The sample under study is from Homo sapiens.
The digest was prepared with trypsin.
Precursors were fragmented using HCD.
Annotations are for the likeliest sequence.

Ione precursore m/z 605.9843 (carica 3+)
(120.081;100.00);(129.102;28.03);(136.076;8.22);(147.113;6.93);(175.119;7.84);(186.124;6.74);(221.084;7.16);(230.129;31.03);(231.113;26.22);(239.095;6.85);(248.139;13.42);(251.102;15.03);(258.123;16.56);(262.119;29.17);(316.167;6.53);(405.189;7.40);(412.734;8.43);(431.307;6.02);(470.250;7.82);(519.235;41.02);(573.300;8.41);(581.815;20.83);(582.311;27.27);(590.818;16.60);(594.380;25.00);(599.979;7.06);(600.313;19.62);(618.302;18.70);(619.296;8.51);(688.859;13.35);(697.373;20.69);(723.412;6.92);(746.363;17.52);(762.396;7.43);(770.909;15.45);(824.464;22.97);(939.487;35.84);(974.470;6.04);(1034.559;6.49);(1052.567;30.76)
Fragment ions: 120.081 imm F, 129.102 y1-H2O, 136.076 imm Y, 147.113 y1, 248.139 a2, 258.123 b2-H2O, 262.119 int FN, 405.189 b3-H2O, 412.734 y6 2+, 431.307 y3, 470.250 y7 2+, 519.235 b4-H2O, 581.815 y9-H2O 2+, 582.311 y9-NH3 2+, 590.818 y9 2+, 599.979 parent-H2O 3+, 600.313 parent-NH3 3+, 618.302 b5-H2O, 688.859 y11-NH3 2+, 697.373 y11 2+, 723.412 y5, 746.363 b6-H2O, 762.396 y12-NH3 2+, 770.909 y12 2+, 824.464 y6, 939.487 y7, 974.470 b8-H2O, 1034.559 y8-H2O, 1052.567 y8
ID: QFFNVQLDTEYRKK
Probability correct: 99%
Modifications: none; Monoisotopic mass: 1814.9315 Da; Error: -0.3 ppm; Share of listed intensity explained: 79%; Bond coverage: 9 of 13; Residues whose order the peaks leave open: Q1-F2, N4-V5, E10-Y11, R12-K13